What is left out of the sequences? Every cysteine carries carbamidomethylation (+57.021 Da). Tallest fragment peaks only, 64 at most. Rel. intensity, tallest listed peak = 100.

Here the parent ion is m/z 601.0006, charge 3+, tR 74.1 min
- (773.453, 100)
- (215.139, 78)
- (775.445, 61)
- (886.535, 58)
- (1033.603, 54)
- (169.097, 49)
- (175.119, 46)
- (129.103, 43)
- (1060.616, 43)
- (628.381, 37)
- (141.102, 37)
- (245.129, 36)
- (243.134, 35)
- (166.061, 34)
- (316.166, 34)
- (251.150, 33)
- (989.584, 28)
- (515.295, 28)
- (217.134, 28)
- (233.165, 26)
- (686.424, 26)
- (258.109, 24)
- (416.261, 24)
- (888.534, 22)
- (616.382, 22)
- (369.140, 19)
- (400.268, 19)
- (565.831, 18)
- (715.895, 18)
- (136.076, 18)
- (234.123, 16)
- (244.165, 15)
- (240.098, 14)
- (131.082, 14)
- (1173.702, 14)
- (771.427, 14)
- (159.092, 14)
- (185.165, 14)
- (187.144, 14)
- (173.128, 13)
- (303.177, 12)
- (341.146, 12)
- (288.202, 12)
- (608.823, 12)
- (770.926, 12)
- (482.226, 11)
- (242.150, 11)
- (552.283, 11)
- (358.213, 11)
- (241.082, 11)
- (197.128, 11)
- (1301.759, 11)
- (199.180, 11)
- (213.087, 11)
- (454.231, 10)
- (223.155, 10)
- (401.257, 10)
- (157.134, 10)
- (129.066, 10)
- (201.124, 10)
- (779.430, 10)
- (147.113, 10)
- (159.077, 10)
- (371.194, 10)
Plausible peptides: {"LEQEGAIATLFIDRPK": 0.99}
PTMs: none
Calculated monoisotopic mass: 1799.9781 Da
Explained intensity: 36%
Backbone bonds with an ion: 13 of 15
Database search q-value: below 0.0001
Neutral mass: 1799.980 Da
Annotated peaks:
- (773.453, 100) = none
- (215.139, 78) = a2+
- (775.445, 61) = y6+
- (886.535, 58) = none
- (1033.603, 54) = none
- (169.097, 49) = none
- (175.119, 46) = none
- (129.103, 43) = y1-H2O+
- (1060.616, 43) = y9+
- (628.381, 37) = y5+
- (141.102, 37) = none
- (245.129, 36) = none
- (243.134, 35) = b2+
- (166.061, 34) = none
- (316.166, 34) = none
- (251.150, 33) = none
- (989.584, 28) = y8+
- (515.295, 28) = y4+
- (217.134, 28) = none
- (233.165, 26) = none
- (686.424, 26) = none
- (258.109, 24) = int EGA
- (416.261, 24) = none
- (888.534, 22) = y7+
- (616.382, 22) = none
- (369.140, 19) = none
- (400.268, 19) = y3+
- (565.831, 18) = none
- (715.895, 18) = none
- (136.076, 18) = none
- (234.123, 16) = none
- (244.165, 15) = y2+
- (240.098, 14) = int EGA-H2O
- (131.082, 14) = none
- (1173.702, 14) = y10+
- (771.427, 14) = y14-NH3++
- (159.092, 14) = none
- (185.165, 14) = none
- (187.144, 14) = none
- (173.128, 13) = none
- (303.177, 12) = none
- (341.146, 12) = none
- (288.202, 12) = none
- (608.823, 12) = none
- (770.926, 12) = y14-H2O++
- (482.226, 11) = b4-H2O+
- (242.150, 11) = int GAI
- (552.283, 11) = none
- (358.213, 11) = none
- (241.082, 11) = none
- (197.128, 11) = none
- (1301.759, 11) = y12+
- (199.180, 11) = none
- (213.087, 11) = none
- (454.231, 10) = none
- (223.155, 10) = none
- (401.257, 10) = none
- (157.134, 10) = none
- (129.066, 10) = none
- (201.124, 10) = none
- (779.430, 10) = none
- (147.113, 10) = y1+
- (159.077, 10) = none
- (371.194, 10) = b3+

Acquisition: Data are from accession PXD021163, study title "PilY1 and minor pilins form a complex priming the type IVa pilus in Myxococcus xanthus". Source organism: Myxococcus xanthus DK 1622. Experimental condition: strain: DK1622 derivative. Proteins were cut into peptides with trypsin. Analysis was carried out on Q Exactive.